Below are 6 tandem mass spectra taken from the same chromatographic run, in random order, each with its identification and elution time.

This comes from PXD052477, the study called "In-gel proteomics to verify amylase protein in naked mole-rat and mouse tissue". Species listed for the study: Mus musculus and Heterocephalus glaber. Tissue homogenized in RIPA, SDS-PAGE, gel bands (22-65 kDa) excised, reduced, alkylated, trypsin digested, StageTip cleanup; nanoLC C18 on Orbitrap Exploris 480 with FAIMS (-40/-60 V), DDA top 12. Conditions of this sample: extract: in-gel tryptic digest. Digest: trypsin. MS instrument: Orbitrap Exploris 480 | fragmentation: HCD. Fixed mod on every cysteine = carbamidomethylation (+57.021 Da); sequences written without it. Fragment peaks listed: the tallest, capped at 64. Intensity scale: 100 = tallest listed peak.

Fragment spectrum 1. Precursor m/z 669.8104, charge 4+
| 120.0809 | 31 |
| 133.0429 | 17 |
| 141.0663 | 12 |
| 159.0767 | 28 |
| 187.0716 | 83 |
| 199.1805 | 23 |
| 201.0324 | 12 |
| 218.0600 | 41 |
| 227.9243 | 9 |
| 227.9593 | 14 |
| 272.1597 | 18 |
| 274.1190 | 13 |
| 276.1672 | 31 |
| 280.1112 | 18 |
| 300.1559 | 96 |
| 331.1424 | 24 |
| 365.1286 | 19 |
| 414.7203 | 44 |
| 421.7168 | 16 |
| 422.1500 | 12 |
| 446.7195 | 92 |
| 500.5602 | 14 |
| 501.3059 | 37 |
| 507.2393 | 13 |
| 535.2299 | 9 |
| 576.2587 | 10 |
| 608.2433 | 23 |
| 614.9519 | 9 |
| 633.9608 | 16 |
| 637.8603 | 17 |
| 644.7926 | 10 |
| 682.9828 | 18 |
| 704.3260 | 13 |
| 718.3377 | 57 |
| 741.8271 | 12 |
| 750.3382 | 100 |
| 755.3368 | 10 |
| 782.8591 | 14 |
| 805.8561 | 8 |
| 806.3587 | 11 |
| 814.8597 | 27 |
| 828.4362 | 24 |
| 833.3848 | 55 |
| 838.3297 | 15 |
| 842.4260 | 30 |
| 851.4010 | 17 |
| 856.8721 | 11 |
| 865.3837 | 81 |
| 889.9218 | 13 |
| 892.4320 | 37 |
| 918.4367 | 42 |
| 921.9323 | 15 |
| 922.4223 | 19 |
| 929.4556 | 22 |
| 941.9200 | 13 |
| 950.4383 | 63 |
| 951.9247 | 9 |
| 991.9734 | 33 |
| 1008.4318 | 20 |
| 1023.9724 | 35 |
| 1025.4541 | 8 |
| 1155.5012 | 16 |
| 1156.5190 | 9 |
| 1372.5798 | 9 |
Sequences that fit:
#1 GELLGCFGLTEPNHGSDPSRM(+15.99)ETR	confident, 99%
Fragment ions: imm(F) 120.0809, imm(C(cam)) 133.0429, a2 159.0767, b2 187.0716, internal GC 218.0600, a3 272.1597, y2 276.1672, b3 300.1559, internal LGC 331.1424, internal GCF 365.1286, y7-CH4SO++ 414.7203, internal GCFG 422.1500, y7++ 446.7195, y13+++ 500.5602, y10++ 576.2587, internal PNHGSD 608.2433, y16+++ 614.9519, y17+++ 633.9608, y11++ 644.7926, y18+++ 682.9828, y13-CH4SO++ 718.3377, y13-NH3++ 741.8271, y13++ 750.3382, y20+++ 755.3368, b15-H2O++ 782.8591, y14-H2O++ 805.8561, y14-H2O++ M+1 806.3587, y14++ 814.8597, y7-CH4SO 828.4362, y15-CH4SO++ 833.3848, y15-NH3++ 856.8721, y15++ 865.3837, y16-CH4SO++ 889.9218, y7 892.4320, y17-CH4SO++ 918.4367, y16++ 921.9323, b9-H2O 929.4556, y17-NH3++ 941.9200, y17++ 950.4383, y18-CH4SO++ 991.9734, y18++ 1023.9724
RT (min): 40.6

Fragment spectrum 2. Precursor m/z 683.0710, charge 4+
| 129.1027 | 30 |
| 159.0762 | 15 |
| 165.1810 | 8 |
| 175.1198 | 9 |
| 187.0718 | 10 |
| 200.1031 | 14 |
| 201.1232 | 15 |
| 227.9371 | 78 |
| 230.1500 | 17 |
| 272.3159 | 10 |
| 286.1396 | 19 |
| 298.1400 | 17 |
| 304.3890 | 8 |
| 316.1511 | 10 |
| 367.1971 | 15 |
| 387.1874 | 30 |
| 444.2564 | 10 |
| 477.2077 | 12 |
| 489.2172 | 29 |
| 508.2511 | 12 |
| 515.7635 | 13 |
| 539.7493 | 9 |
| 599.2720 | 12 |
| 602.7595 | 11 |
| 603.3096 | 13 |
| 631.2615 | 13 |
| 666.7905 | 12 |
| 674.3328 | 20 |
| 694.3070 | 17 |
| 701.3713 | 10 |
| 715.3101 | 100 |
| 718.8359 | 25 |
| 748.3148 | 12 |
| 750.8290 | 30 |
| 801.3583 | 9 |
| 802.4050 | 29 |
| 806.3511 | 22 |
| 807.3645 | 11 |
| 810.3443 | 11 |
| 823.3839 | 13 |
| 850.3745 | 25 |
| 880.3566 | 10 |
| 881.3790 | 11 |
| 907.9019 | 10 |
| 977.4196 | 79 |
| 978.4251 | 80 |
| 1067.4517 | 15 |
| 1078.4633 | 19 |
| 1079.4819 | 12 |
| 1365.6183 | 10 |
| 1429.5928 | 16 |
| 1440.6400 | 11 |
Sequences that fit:
#1 TKTGSQAQLDAQAPAGHEDWEM(+15.99)VSR	confident, 99%
Fragment ions: y1 175.1198, b2 230.1500, y4-CH4SO 444.2564, y12+++ 477.2077, y4 508.2511, b10++ 515.7635, y10-CH4SO++ 599.2720, y9++ 602.7595, b6 603.3096, y10++ 631.2615, y11++ 666.7905, y12++ 715.3101, y13-CH4SO++ 718.8359, y13++ 750.8290, b8 802.4050, y6-NH3 806.3511, y6 823.3839, y15++ 850.3745, y16++ 907.9019, y8 1067.4517, y12-CH4SO 1365.6183, y12 1429.5928
RT (min): 30.1

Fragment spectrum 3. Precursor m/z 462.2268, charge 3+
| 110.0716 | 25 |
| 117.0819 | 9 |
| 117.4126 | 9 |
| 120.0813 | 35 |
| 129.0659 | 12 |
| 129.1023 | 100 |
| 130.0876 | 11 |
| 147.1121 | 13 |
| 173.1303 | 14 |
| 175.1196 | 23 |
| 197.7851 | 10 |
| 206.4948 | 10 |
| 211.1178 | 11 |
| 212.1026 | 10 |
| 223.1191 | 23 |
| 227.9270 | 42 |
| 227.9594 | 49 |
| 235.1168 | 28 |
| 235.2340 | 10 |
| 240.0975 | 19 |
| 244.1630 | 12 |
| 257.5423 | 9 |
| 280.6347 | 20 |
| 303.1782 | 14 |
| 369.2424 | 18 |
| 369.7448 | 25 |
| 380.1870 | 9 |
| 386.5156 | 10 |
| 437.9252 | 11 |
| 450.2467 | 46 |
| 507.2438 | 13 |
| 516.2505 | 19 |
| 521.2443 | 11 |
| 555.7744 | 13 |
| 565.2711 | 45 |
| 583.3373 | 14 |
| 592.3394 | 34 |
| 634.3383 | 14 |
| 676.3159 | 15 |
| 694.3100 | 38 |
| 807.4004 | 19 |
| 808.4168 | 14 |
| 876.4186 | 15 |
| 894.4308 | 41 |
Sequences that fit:
#1 QQPHSLEDFQR	confident, 99%
Fragment ions: imm(H) 110.0716, imm(F) 120.0813, y1 175.1196, b2-NH3 240.0975, b5-H2O++ 280.6347, y2 303.1782, y3 450.2467, y8-H2O++ 507.2438, y8++ 516.2505, y9-H2O++ 555.7744, y4 565.2711, y5 694.3100, y6 807.4004, y7-H2O 876.4186, y7 894.4308
RT (min): 25.1

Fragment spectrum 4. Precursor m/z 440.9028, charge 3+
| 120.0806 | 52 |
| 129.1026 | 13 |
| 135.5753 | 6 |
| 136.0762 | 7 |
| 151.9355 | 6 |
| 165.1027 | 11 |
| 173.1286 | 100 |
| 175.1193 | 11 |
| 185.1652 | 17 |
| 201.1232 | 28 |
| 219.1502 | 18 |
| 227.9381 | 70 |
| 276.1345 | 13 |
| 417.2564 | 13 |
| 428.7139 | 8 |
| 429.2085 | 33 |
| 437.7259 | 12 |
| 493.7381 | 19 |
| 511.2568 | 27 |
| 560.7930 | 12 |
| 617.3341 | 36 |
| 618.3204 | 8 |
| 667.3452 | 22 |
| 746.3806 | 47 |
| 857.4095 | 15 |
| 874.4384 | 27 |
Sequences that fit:
#1 SLVFQEAENRK	confident, 99%
Fragment ions: imm(F) 120.0806, y1-H2O 129.1026, a2 173.1286, b2 201.1232, internal FQ 276.1345, y3 417.2564, y7-H2O++ 428.7139, y7-NH3++ 429.2085, y7++ 437.7259, y8++ 511.2568, y9++ 560.7930, y5 617.3341, y6 746.3806, y7-NH3 857.4095, y7 874.4384
RT (min): 28.1

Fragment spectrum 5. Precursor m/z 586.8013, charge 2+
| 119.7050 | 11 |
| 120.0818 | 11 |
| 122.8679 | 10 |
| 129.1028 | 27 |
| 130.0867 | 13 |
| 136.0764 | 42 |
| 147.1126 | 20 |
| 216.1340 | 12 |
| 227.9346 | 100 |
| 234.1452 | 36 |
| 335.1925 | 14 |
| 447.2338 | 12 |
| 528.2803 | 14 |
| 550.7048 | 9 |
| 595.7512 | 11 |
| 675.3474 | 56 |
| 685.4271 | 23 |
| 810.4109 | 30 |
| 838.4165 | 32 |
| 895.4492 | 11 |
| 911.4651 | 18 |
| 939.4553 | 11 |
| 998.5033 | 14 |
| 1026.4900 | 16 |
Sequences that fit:
#1 REEIFYTSK	confident, 99%
Fragment ions: imm(F) 120.0818, y1-H2O 129.1028, y1-NH3 130.0867, imm(Y) 136.0764, y1 147.1126, y2-H2O 216.1340, y2 234.1452, y3 335.1925, b4 528.2803, b5 675.3474, a6 810.4109, b6 838.4165, a7 911.4651, b7 939.4553, b8 1026.4900
RT (min): 24.3

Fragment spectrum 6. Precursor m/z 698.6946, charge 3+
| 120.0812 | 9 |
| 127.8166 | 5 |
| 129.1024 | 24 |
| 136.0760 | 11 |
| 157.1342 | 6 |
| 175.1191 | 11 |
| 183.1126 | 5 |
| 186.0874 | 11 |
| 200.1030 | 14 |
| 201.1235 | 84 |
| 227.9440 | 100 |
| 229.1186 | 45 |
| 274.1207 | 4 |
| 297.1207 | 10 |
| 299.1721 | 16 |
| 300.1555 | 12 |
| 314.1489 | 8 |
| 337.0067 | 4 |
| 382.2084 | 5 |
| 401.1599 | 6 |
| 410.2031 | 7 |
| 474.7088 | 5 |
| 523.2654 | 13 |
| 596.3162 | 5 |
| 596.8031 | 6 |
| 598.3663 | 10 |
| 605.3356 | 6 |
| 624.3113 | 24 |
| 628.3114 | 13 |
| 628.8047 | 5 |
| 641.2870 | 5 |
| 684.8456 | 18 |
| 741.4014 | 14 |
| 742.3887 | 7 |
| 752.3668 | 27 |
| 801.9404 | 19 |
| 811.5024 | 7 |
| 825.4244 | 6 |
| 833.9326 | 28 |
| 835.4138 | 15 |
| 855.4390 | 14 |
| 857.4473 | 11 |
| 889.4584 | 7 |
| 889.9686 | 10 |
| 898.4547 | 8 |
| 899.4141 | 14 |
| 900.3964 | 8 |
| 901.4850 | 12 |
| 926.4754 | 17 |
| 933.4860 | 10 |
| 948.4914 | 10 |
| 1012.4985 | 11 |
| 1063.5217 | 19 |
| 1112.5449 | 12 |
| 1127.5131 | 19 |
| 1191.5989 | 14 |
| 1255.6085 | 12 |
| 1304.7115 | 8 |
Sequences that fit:
#1 DLAQGQLLKDLM(+15.99)QTSNFR	confident, 99%
Fragment ions: imm(F) 120.0812, y1 175.1191, internal QG 186.0874, internal AQ 200.1030, a2 201.1235, b2 229.1186, internal GQL 299.1721, b3 300.1555, internal QGQ 314.1489, b4-H2O 410.2031, y4 523.2654, y5 624.3113, y10++ 628.3114, y11++ 684.8456, y12++ 741.4014, y6 752.3668, y14-CH4SO++ 801.9404, y14-NH3++ 825.4244, y14++ 833.9326, y15-NH3++ 889.4584, y7 899.4141, y16-CH4SO++ 901.4850, y16++ 933.4860, y8-CH4SO 948.4914, y8 1012.4985, y9-CH4SO 1063.5217, y9 1127.5131, y10 1255.6085
RT (min): 46.4